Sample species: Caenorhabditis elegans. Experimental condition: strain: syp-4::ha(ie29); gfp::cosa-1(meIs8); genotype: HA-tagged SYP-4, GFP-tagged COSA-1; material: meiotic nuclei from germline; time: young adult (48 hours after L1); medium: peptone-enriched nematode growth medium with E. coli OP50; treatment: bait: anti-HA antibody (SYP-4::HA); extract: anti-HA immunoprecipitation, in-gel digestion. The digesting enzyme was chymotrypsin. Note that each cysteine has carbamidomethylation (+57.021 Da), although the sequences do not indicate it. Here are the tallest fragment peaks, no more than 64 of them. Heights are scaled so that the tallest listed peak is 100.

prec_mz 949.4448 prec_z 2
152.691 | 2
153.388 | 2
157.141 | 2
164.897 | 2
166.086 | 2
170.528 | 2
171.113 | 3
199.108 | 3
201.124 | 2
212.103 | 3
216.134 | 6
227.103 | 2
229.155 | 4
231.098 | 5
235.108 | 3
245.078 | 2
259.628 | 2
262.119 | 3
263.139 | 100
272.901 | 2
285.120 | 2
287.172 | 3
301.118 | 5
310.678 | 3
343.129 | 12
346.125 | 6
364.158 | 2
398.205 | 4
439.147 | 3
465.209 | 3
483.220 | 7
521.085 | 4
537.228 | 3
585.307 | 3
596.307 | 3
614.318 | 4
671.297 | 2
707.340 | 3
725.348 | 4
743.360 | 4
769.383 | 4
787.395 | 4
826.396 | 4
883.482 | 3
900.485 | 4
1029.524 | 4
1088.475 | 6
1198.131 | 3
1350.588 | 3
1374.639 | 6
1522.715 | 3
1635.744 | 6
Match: ASKPTSGGTIETEDFNPF - good, 90%
Theoretical neutral mass: 1896.8741 Da; Share of listed intensity explained: 59%; Cleavages seen: 7 of 17; From protein: Secretory carrier-associated membrane protein (scm-1, G5EED5); Protein positions: 23-40; Species: Caenorhabditis elegans; Precursor neutral mass: 1896.875 Da; Residues whose order the peaks leave open: A1-K3, P4-T9, T12-D14, F15-N16
Ions assigned: 166.086 y1 | 171.113 internal-PT-CO | 199.108 internal-PT | 212.103 internal-NP | 216.134 internal-SK | 231.098 internal-ET | 245.078 internal-ED | 262.119 internal-FN | 263.139 y2 | 287.172 b3 | 346.125 internal-TED | 769.383 b9-H2O | 787.395 b9 | 900.485 b10 | 1029.524 b11 | 1374.639 b14 | 1635.744 b16